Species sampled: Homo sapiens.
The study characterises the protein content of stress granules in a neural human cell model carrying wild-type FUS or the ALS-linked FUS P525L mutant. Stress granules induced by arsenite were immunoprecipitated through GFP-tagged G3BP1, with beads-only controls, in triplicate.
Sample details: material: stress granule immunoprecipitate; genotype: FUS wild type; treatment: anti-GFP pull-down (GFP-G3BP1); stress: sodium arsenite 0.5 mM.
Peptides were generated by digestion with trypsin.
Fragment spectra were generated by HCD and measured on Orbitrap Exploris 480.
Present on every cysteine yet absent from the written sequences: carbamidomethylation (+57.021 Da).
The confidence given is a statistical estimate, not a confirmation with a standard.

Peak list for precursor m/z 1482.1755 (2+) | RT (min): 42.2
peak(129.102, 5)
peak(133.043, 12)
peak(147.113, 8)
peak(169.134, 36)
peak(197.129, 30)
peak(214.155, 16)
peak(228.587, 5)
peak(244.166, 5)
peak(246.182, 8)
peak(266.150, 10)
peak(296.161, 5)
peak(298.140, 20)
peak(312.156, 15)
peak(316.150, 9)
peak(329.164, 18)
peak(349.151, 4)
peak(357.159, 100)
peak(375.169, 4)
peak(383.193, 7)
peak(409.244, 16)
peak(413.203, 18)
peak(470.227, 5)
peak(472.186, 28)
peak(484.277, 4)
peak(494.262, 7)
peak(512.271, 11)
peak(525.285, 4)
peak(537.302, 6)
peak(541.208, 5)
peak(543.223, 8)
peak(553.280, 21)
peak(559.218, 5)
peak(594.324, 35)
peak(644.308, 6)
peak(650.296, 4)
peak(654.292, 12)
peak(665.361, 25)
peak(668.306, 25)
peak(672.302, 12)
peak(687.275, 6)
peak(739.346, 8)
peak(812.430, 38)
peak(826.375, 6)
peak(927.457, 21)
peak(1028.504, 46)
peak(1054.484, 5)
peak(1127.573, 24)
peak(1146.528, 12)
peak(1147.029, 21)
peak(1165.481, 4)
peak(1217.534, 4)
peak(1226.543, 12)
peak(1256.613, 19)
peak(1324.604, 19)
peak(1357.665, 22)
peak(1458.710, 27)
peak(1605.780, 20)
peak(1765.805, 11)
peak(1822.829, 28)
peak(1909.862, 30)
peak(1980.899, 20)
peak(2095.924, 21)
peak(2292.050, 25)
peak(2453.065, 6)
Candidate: DSLPVCPVDASGCFTTEVTDFAGQYVK (0.99)
Mods: only the fixed ones
Molecular formula: C129H195N31O45S2
Intensity explained: 88%
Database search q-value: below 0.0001
Protein: Isoleucine--tRNA ligase, cytoplasmic (IARS1, P41252)
Species: Homo sapiens
Order not fixed by the main ion series: D1-L3, P7-V8
Marked peaks:
357.159	int(PVC)
1028.504	y9
812.430	y7
169.134	int(PV-CO)
594.324	y5
197.129	int(PV)
1909.862	y17
472.186	int(CPVD)
1822.829	y16
1458.710	y13
665.361	y6
668.306	int(PVCPVD)
2292.050	y21
1127.573	y10
1357.665	y12
553.280	int(PVCPV)
2095.924	y19
927.457	y8
1147.029	y21++ isotope
298.140	b3-H2O
1605.780	y14
1980.899	y18
1324.604	y24++
1256.613	y11
413.203	b4
409.244	y3
312.156	int(PVD)
654.292	b6-H2O
1146.528	y21++
1226.543	y22++
672.302	b6
133.043	C(cam) immonium
512.271	b5
1765.805	y15
316.150	b3
147.113	y1
246.182	y2
383.193	int(PVDA)
494.262	b5-H2O
644.308	a6
537.302	y4
129.102	y1-H2O
1054.484	b10
470.227	int(PVDAS)
484.277	a5
349.151	int(GQY)
1217.534	y22-H2O++